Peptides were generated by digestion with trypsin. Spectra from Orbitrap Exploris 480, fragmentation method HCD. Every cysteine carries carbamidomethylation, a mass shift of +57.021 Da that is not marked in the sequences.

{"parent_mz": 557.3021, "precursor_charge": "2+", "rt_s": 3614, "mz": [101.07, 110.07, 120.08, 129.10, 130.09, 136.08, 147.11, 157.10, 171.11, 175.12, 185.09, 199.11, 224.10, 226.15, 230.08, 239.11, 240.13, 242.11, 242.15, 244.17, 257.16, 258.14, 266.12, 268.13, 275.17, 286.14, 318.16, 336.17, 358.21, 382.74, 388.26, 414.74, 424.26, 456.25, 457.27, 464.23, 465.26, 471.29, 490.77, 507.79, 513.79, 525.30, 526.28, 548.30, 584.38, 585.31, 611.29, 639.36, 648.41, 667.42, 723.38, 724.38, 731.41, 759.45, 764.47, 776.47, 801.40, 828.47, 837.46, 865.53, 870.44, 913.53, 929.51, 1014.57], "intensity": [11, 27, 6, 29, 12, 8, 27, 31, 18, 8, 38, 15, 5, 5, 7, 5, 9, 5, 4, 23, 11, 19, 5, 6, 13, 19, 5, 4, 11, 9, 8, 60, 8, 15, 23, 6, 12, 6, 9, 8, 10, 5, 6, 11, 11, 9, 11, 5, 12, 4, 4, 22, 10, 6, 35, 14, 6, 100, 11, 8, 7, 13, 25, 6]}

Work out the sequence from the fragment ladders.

A precursor at m/z 557.3021 with charge 2+ means a neutral mass of 1112.590 Da.

y series, C-terminal residue first, counted from water plus a proton (19.018):
y1 147.11: +128.09 = K
y2 244.17: +97.06 = P
y3 358.21: +114.04 = N
y4 471.29: +113.08 = L/I
y5 584.38: +113.09 = L/I
y6 731.41: +147.03 = M(+15.99)
y7 828.47: +97.06 = P
y8 929.51: +101.04 = T
Remaining mass between the last y ion and MH+: 184.09 = a gap that fits P + S (order open)

b ions: N-terminus first, starting mass one proton (1.007):
b2 185.09: +184.08 = a gap that fits P + S (order open)
b3 286.14: +101.05 = T
b ion 870.44: +584.30 = a gap (residues unknown)
Gap from the last b ion to MH+ - H2O: 225.15 = a gap that fits K + P (order open)

Reading, N- to C-terminus: <184.08>TPM(ox)LLNPK (unresolved stretches are given as masses). L = Leu or Ile.

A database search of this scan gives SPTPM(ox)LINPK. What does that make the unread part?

184.08 Da is SP, whose residues add up to 184.085.
Peptide mass: 1112.590 Da (calculated).

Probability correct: 99%
Identified fragments: {"147.11": "y1", "244.17": "y2", "358.21": "y3", "471.29": "y4", "584.38": "y5", "731.41": "y6", "828.47": "y7", "414.74": "y7^2", "929.51": "y8", "465.26": "y8^2", "513.79": "y9^2", "185.09": "b2", "286.14": "b3", "870.44": "b8", "129.10": "y1-18", "130.09": "y1-17", "226.15": "y2-18", "764.47": "y7-64", "382.74": "y7-64^2", "456.25": "y8-18^2", "268.13": "b3-18", "157.10": "a2", "258.14": "a3", "525.30": "precursor-64^2", "548.30": "precursor-18^2", "171.11": "PT-28 internal", "199.11": "PT internal", "585.31": "PM(ox)LIN internal"}